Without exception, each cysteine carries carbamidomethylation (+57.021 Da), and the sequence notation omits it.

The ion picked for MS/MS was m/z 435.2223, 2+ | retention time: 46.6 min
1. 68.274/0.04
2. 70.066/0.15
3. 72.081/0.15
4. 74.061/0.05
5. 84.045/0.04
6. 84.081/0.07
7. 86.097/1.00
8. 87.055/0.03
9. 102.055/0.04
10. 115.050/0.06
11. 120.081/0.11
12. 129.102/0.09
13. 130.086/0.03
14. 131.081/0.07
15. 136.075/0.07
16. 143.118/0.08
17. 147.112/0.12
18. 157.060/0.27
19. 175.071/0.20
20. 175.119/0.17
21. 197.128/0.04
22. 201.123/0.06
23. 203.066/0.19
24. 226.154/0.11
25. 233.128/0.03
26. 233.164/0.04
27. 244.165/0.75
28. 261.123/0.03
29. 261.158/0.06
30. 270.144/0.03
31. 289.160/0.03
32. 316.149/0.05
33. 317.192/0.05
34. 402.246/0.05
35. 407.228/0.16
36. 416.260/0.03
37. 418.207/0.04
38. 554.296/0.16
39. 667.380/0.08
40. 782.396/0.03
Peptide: SDIFYPK [0.99]
Elemental formula: C42H60N8O12
Monoisotopic mass: 868.4331 Da
Cleavages seen: 5 of 6
Protein match: Ferroxidase HEPHL1 (HEPHL1, Q6MZM0)
Residues: 368-374
Precursor neutral mass: 868.430 Da
Assignments: y1 (147.112); y2 (244.165); y3 (407.228); y4 (554.296); y5 (667.380); b2 (203.066); b3 (316.149); y1-H2O (129.102); y1-NH3 (130.086); y2-H2O (226.154); a2 (175.071); int(YP-CO) (233.128); int(IF-CO) (233.164); int(YP) (261.123); int(IF) (261.158); imm P (70.066); imm K-NH3 (84.081); imm L/I (86.097); imm F (120.081); imm Y (136.075)

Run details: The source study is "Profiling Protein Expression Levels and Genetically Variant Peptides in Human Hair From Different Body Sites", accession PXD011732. Derived from Homo sapiens. Protease: trypsin. Mass spectrometer: Q Exactive. Fragmentation method: HCD.